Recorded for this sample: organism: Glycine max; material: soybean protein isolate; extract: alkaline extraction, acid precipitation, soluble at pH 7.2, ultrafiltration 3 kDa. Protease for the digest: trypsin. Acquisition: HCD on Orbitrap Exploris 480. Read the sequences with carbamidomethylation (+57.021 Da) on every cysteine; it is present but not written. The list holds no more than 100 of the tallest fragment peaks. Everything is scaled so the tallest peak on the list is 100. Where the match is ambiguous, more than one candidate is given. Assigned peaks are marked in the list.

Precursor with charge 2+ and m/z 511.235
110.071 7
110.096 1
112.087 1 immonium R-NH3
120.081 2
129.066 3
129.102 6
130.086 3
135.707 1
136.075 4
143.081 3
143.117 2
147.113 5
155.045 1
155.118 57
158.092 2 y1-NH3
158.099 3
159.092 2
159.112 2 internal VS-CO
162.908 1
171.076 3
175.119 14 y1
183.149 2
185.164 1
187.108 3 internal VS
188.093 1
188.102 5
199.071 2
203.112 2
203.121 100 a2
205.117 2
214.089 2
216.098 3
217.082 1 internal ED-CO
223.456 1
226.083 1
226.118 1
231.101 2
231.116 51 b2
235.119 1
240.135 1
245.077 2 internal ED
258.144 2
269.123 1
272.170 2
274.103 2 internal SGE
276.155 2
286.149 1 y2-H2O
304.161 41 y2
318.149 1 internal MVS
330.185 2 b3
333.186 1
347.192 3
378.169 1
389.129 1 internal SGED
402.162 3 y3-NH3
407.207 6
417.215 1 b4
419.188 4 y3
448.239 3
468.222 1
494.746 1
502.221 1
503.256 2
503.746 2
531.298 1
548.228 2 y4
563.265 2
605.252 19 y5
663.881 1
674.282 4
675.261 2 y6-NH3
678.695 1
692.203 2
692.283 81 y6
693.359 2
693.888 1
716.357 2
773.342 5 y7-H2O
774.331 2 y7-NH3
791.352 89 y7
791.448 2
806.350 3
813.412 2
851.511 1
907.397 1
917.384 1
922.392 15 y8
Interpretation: VMVSGEDER
Conf.: very high
PTMs: none
Molecular formula: C40H68N12O17S
Theoretical neutral mass: 1020.4546 Da
Matched intensity: 70%
Backbone bonds with an ion: 8 of 8
Measured neutral mass: 1020.455 Da